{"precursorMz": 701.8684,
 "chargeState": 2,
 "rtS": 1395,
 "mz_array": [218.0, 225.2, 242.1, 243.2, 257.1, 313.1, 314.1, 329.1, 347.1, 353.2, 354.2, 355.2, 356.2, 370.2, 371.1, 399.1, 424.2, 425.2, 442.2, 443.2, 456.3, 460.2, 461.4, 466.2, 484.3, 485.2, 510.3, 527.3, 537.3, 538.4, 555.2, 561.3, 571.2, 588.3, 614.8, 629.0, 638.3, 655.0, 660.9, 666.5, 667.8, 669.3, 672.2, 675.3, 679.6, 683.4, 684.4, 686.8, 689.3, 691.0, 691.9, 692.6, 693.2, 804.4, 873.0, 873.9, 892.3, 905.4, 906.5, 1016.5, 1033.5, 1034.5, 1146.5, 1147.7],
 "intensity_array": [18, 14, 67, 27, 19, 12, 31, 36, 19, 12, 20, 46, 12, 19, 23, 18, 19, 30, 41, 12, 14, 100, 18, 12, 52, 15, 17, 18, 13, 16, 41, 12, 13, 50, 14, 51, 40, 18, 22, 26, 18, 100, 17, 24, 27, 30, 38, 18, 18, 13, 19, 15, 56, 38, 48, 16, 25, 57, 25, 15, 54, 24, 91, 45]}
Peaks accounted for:
561.3  y5+
675.3  y6+ +N
804.4  y7+ +E
905.4  y8+ +T
1033.5  y9+ +Q
1146.5  y10+ +L
638.3  y11++ +K
257.1  b2+ +(+57.02)-AK
370.2  b3+ +L
1016.5  y9-NH3+
353.2  b3-NH3+
571.2  a5+ or b10++
693.2  parent-H2O++
906.5  y8+ 13C
1034.5  y9+ 13C
1147.7  y10+ 13C
Best candidate: (+57.02)-AKLQTENGELSR (confidence 0.45); AK(+57.02)LQTENGELSR (confidence 0.30)
Too few site-determining ions to place the modification firmly.
Measured neutral mass: 1401.722 Da

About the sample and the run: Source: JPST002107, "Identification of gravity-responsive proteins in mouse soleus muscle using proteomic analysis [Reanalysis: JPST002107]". The sample was taken from Mus musculus. Recorded for this sample: strain: C57BL/6J; material: soleus muscle; treatment: hypergravity. Peptides were generated by digestion with trypsin. The peptides were measured on LTQ Orbitrap Elite. Low-resolution MS/MS; allow 0.5 m/z on fragment masses.